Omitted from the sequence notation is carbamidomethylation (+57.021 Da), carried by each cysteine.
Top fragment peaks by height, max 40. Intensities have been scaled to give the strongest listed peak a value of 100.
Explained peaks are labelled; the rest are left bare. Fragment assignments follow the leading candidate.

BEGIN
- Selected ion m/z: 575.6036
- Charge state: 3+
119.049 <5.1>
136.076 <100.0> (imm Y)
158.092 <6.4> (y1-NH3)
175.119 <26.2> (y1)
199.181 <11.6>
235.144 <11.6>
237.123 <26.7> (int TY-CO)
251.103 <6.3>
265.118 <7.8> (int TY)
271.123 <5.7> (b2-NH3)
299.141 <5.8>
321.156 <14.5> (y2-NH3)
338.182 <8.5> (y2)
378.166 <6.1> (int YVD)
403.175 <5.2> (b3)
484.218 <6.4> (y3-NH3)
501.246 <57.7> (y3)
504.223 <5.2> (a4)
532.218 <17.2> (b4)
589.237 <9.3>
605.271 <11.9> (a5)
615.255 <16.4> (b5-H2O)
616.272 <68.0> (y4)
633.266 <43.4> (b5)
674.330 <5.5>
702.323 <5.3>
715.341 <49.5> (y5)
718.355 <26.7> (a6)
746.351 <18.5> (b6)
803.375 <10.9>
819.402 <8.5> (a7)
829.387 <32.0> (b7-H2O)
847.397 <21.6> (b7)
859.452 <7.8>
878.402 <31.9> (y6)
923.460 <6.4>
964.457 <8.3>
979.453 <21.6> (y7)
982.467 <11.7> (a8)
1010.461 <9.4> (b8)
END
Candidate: MRDETITYVDYYR, 99%
Chemical formula: C76H113N19O25S | Theoretical neutral mass: 1723.7876 Da | Mass error: +0.8 ppm | Intensity explained: 88% | Bond coverage: 10 of 12 | Taxon: Spodoptera frugiperda | Precursor neutral mass: 1723.789 Da | Order not shown by the fragments: M1-D3

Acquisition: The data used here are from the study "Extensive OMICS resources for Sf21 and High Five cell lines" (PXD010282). Species listed for the study: Spodoptera frugiperda and Trichoplusia ni. Recorded for this sample: strain: Sf21; material: cells; extract: tryptic peptides, high pH reversed-phase prefractionated; method: MaxQuant Andromeda peak list, HCD FTMS. Proteins were digested with trypsin. Fragments with a clear isotope pattern were recalculated as singly charged ions.